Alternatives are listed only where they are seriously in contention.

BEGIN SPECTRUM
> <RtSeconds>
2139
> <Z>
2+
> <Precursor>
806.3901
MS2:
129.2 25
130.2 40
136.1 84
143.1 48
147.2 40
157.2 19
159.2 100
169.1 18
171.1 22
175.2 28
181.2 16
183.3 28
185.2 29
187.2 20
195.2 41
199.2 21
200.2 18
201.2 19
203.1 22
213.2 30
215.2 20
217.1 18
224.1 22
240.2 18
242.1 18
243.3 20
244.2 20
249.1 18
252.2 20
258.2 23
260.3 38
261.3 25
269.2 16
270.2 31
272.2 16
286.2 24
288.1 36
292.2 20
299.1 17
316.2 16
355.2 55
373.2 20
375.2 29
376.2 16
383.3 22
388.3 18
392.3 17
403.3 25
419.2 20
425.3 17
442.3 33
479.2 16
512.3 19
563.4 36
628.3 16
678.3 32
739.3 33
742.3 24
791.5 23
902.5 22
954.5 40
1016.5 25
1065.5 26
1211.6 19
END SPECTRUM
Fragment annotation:
ion	m/z
y1 +K	147.2
y2 +I	260.3
y3 +D	375.2
y5 +ST	563.4
y6 +D	678.3
y7 +I	791.5
y8 +Y	954.5
y10 +EQ	1211.6
b3 +ETG	288.1
y1-H2O	129.2
y2-H2O	242.1
y9-NH3	1065.5
b2-H2O	213.2
b3-H2O	270.2
b4-H2O	383.3
b5-H2O	512.3
a2	203.1
a4	373.2
imm Y	136.1
Hits:
1. ETGIEQYIDSTDIK, 0.99
Modifications: none
Error: -1.2 ppm
Source protein: Delta(14)-sterol reductase isoform X1 (LOC724925, A0A7M7L923)
Position in protein: 81-94
Peptide ends: one end was not made by the enzyme
Order not shown by the fragments: E1-G3, E5-Q6, S10-T11

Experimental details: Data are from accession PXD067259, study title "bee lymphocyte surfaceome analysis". Sample from Apis mellifera. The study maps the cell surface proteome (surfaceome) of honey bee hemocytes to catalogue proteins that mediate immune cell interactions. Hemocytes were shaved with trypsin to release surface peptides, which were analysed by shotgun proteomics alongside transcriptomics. Protease for the digest: trypsin. The instrument in this experiment was Orbitrap Exploris 240; ions were fragmented by HCD. The fragment scans are low resolution (about ±0.5 m/z).